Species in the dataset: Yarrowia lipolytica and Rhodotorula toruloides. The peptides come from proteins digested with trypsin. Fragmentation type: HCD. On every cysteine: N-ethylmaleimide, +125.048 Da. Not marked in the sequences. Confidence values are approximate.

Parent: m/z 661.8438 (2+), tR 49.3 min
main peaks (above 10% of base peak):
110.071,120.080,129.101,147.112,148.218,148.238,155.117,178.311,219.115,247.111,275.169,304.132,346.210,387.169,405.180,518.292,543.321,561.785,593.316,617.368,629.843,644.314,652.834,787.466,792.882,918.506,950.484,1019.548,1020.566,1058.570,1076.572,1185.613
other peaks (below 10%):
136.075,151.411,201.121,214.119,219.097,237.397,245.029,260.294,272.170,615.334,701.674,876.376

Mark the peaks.
y1 at 147.11 | y3 at 275.17 | y4 at 346.21 | y6 at 518.29 | y7 at 617.37 | y9 at 787.47 | y10 at 918.51 | y11 at 1019.55 | y12 at 1076.57 | b2 at 247.11 | b3 at 304.13 | b4 at 405.18 | y1-H2O at 129.10 | y2-NH3 at 201.12 | y12-H2O at 1058.57 | b4-H2O at 387.17 | a2 at 219.12 | prec-CH4SO^2 at 629.84 | prec-H2O^2 at 652.83

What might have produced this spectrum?
M(ox)VGTMGLVTAAGAK
P(correct): 99%

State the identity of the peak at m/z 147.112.
The signal at m/z 147.112 corresponds to y1, namely the last residue (K), charge 1+.